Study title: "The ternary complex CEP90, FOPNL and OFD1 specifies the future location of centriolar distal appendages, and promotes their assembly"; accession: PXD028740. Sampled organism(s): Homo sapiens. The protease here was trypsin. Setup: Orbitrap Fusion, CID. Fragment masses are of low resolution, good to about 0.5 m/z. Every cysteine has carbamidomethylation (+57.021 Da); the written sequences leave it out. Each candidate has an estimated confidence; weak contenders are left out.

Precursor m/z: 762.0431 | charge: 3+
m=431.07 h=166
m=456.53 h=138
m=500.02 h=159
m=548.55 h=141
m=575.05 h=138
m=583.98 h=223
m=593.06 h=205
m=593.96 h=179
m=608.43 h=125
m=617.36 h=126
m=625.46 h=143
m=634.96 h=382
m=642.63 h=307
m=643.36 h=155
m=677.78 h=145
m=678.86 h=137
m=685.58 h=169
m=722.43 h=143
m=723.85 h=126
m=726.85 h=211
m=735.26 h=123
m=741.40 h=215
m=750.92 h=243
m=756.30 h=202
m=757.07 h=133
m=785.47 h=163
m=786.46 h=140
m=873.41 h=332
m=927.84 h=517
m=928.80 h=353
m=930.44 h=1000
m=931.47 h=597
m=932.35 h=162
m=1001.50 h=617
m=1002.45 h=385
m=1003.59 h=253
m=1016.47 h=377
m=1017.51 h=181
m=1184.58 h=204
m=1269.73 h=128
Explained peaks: 431.07 y4; 873.41 y8; 930.44 y9; 1001.50 y10; 634.96 y13²⁺; 617.36 b7; 1016.47 b12; 1184.58 b14; 593.06 b14²⁺; 642.63 b15²⁺; 677.78 b16²⁺; 735.26 b18²⁺; 927.84 b21²⁺; 741.40 y16-H2O²⁺; 583.98 b14-H2O²⁺; 785.47 b9 or b19²⁺; 756.30 parent-H2O³⁺; 931.47 y9 iso1; 1002.45 y10 iso1; 1017.51 b12 iso1
Putative peptide: KAGTATSPAGSSPAVAGGTQRPAED [0.90]
Modified residues: none
Precursor error: -0.7 ppm
Species: Homo sapiens
Observed mass: 2283.107 Da
Specificity: one end was not made by the enzyme